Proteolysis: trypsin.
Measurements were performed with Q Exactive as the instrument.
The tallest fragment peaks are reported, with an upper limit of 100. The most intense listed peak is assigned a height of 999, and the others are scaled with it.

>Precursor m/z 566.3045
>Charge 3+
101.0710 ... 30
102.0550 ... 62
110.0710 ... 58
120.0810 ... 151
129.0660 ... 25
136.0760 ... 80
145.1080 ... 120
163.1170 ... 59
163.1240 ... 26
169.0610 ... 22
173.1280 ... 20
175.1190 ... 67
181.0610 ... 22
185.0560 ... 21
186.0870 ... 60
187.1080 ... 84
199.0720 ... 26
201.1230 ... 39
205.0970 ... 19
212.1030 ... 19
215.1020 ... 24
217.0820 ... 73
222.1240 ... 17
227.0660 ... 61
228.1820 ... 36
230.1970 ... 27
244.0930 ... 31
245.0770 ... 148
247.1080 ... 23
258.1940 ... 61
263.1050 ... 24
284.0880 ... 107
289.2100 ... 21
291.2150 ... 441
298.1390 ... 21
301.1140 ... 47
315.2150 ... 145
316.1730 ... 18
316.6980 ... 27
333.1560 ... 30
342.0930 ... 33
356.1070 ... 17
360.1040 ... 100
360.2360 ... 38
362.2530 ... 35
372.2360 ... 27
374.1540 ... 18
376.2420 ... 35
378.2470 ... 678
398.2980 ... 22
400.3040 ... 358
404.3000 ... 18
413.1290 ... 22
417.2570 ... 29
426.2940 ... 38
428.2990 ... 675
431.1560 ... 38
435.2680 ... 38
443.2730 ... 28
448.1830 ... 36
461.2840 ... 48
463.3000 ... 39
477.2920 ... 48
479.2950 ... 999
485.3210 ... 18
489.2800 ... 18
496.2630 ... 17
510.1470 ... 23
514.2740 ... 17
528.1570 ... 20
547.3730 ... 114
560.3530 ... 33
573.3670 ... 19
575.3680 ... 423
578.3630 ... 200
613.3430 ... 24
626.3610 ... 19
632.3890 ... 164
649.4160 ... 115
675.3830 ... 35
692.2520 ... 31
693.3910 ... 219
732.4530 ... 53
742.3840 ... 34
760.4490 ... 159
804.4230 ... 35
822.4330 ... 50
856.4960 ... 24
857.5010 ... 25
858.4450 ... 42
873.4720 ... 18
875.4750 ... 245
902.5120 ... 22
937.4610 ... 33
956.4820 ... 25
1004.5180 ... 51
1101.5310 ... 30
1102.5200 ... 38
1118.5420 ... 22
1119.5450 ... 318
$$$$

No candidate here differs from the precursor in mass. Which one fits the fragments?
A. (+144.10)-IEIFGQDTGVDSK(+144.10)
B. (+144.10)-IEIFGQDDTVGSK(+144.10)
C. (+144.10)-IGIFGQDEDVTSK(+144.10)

Answer: C
b and y ions with a match: 3 for A, 4 for B and 16 for C.

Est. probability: 99%
Annotated peaks: 291.2150: y1 +K(+144.10); 378.2470: y2 +S; 479.2950: y3 +T; 578.3630: y4 +V; 693.3910: y5 +D; 822.4330: y6 +E; 937.4610: y7 +D; 258.1940: b1 +(+144.10)-I; 315.2150: b2 +G; 428.2990: b3 +I; 575.3680: b4 +F; 632.3890: b5 +G; 760.4490: b6 +Q; 875.4750: b7 +D; 1004.5180: b8 +E; 1119.5450: b9 +D; 360.2360: y2-H2O; 461.2840: y3-H2O; 560.3530: y4-H2O; 675.3830: y5-H2O; 804.4230: y6-H2O; 858.4450: b7-NH3; 1101.5310: b9-H2O; 1102.5200: b9-NH3; 230.1970: a1; 400.3040: a3; 547.3730: a4; 732.4530: a6; 173.1280: internal-VT-CO; 186.0870: internal-GQ; 187.1080: internal-DV-CO; 201.1230: internal-VT; 205.0970: internal-FG; 215.1020: internal-DV; 217.0820: internal-DE-CO; 227.0660: internal-DE-H2O; 244.0930: internal-QD; 245.0770: internal-DE; 301.1140: internal-GQD; 333.1560: internal-FGQ; 342.0930: internal-DED-H2O; 360.1040: internal-DED; 448.1830: internal-FGQD; 101.0710: imm Q; 102.0550: imm E; 120.0810: imm F; 145.1080: whole tag